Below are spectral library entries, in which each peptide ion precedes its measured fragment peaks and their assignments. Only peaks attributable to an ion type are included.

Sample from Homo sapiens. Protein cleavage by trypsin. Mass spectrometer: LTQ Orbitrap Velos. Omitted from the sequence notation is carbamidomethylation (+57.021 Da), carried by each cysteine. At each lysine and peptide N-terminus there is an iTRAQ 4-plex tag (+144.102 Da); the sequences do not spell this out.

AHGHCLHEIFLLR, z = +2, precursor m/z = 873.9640
[
mz 110.071 intens 999 imm(H)
mz 120.081 intens 72 imm(F)
mz 145.108 intens 295 intact tag
mz 158.093 intens 112 y1-NH3
mz 167.093 intens 173 internal HG-CO
mz 175.119 intens 676 y1
mz 188.152 intens 195 a1
mz 195.088 intens 460 internal HG
mz 216.147 intens 183 b1
mz 233.165 intens 92 internal IF-CO
mz 249.101 intens 70 internal HE-H2O
mz 251.150 intens 93 internal LH
mz 261.160 intens 158 internal IF
mz 267.109 intens 164 internal HE
mz 271.178 intens 102 y2-NH3
mz 288.203 intens 108 y2
mz 298.097 intens 119 internal HC
mz 325.212 intens 147 a2
mz 353.207 intens 117 b2
mz 355.121 intens 141 internal GHC
mz 362.183 intens 102 internal LHE-H2O
mz 380.196 intens 203 internal LHE
mz 401.290 intens 68 y3
mz 410.228 intens 85 b3
mz 411.180 intens 114 internal HCL
mz 468.206 intens 67 internal GHCL
mz 479.235 intens 176 b7++
mz 519.292 intens 249 a4
mz 527.259 intens 75 internal HEIF
mz 540.225 intens 120 internal CLHE
mz 543.757 intens 307 b8++
mz 547.287 intens 92 b4
mz 548.357 intens 167 y4
mz 600.296 intens 66 b9++
mz 661.440 intens 275 y5
mz 679.325 intens 70 a5
mz 707.317 intens 80 b5
mz 790.481 intens 157 y6
mz 820.402 intens 104 b6
mz 927.544 intens 220 y7
mz 1040.626 intens 61 y8
mz 1200.662 intens 69 y9
]
Chance of being right: 90%

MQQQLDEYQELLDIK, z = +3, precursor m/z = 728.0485
[
mz 102.055 intens 52 imm(E)
mz 136.076 intens 844 imm(Y)
mz 145.108 intens 119 intact tag
mz 229.118 intens 92 internal LD
mz 240.098 intens 103 internal QE-H2O
mz 245.077 intens 206 internal DE
mz 258.109 intens 242 internal QE
mz 276.150 intens 62 b1
mz 291.215 intens 919 y1
mz 292.130 intens 216 internal YQ
mz 342.205 intens 35 internal LLD
mz 358.162 intens 39 internal LDE
mz 404.208 intens 68 b2
mz 404.299 intens 999 y2
mz 421.172 intens 78 internal EYQ
mz 492.800 intens 59 y7-H2O++
mz 504.267 intens 35 a3
mz 519.326 intens 595 y3
mz 532.266 intens 214 b3
mz 632.409 intens 432 y4
mz 660.326 intens 540 b4
mz 745.497 intens 230 y5
mz 773.410 intens 317 b5
mz 874.536 intens 122 y6
mz 888.436 intens 292 b6
mz 1017.479 intens 256 b7
mz 1180.543 intens 32 b8
]
Chance of being right: 99%

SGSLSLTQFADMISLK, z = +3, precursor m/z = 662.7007
[
mz 120.081 intens 591 imm(F)
mz 201.124 intens 63 internal SL
mz 230.113 intens 155 internal TQ
mz 291.215 intens 999 y1
mz 334.142 intens 113 internal FAD
mz 358.191 intens 48 b3-H2O
mz 404.300 intens 349 y2
mz 471.268 intens 79 b4-H2O
mz 489.279 intens 163 b4
mz 491.332 intens 746 y3
mz 558.301 intens 294 b5-H2O
mz 576.310 intens 277 b5
mz 604.416 intens 316 y4
mz 671.383 intens 195 b6-H2O
mz 689.400 intens 218 b6
mz 735.455 intens 135 y5
mz 772.435 intens 144 b7-H2O
mz 790.449 intens 86 b7
mz 850.489 intens 185 y6
mz 918.503 intens 189 b8
mz 921.513 intens 117 y7
]
Chance of being right: 99%

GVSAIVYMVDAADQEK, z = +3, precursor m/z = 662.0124
[
mz 102.054 intens 62 imm(E)
mz 104.053 intens 192 imm(M)
mz 136.076 intens 816 imm(Y)
mz 240.097 intens 53 internal QE-H2O
mz 258.107 intens 52 internal QE
mz 267.117 intens 109 internal YM-CO
mz 291.215 intens 974 y1
mz 295.113 intens 50 internal YM
mz 301.199 intens 65 b2
mz 346.144 intens 56 internal MVD
mz 402.247 intens 127 y2-H2O
mz 420.260 intens 221 y2
mz 441.259 intens 119 b4-H2O
mz 459.269 intens 504 b4
mz 530.302 intens 73 y3-H2O
mz 531.289 intens 245 y3-NH3
mz 548.320 intens 175 y3
mz 572.353 intens 789 b5
mz 671.423 intens 999 b6
mz 734.378 intens 260 y5
mz 805.417 intens 167 y6
mz 834.485 intens 442 b7
mz 920.439 intens 229 y7
mz 965.530 intens 62 b8
mz 1019.516 intens 52 y8
]
Chance of being right: 99%